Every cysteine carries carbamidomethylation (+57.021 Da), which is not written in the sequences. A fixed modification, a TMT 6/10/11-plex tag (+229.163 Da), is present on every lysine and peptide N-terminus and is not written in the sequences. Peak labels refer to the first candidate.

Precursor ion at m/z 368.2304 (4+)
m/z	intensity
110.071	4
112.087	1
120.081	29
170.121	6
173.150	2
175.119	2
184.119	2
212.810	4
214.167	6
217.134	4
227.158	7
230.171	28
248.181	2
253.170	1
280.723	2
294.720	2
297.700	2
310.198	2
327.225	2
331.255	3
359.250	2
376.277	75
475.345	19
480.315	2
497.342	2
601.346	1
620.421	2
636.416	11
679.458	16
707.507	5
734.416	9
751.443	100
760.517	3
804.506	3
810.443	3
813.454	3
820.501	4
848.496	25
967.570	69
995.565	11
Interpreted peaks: 376.277 y1 | 475.345 y2 | 184.119 b1²⁺ | 480.315 b2 | 636.416 b3 | 212.810 b3³⁺ | 751.443 b4 | 848.496 b5 | 995.565 b6 | 359.250 y1-NH3 | 310.198 b3-NH3²⁺ | 734.416 b4-NH3 | 820.501 a5 | 967.570 a6 | 110.071 immonium H | 112.087 immonium R-NH3 | 120.081 immonium F | 230.171 cleaved tag
Peptide: HLRDPFVK [confident, 99%]
Formula: C63[13C]8H114N16[15N]2O15 | Mass error: +0.3 ppm | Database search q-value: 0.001 | Species: Homo sapiens | Order not shown by the fragments: none

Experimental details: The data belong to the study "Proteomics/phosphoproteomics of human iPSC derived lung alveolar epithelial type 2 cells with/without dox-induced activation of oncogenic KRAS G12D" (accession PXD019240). This one is from Homo sapiens. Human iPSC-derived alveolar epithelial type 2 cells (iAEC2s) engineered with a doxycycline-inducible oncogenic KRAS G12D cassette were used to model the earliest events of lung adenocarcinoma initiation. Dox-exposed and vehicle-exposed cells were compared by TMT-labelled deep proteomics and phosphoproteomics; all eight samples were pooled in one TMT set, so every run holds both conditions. Sample conditions: strain: iPSC line with NKX2-1 GFP and SFTPC tdTomato reporters; material: iPSC-derived alveolar epithelial type 2 cells; genotype: doxycycline-inducible KRAS G12D in AAVS1; extract: whole proteome; tmt mix: doxycycline vs vehicle. Enzymatic digestion was performed using trypsin. Mass spectrometer used: Q Exactive HF-X. Multiply charged fragments may be listed at their singly charged m/z, since the data were charge-deconvoluted.